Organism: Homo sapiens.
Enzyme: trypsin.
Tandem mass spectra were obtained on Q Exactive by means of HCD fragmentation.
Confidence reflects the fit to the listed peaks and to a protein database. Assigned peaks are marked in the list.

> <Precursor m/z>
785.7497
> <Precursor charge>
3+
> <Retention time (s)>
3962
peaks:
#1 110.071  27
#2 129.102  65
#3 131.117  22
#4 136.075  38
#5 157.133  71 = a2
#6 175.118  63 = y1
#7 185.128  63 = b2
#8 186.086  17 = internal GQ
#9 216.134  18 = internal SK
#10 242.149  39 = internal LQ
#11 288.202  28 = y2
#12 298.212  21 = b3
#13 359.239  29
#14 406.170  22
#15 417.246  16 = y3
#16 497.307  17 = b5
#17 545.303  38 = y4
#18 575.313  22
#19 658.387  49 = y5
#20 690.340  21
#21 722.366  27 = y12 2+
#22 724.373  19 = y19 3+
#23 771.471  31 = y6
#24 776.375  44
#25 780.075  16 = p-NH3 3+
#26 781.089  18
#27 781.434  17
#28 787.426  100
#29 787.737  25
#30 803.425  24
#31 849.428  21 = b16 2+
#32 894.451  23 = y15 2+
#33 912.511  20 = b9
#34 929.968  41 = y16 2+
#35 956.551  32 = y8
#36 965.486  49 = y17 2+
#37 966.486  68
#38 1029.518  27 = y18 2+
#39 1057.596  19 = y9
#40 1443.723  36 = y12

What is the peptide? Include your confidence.
* ALLQAASKEPEC(cam)TGQLIQELR: strong, 90%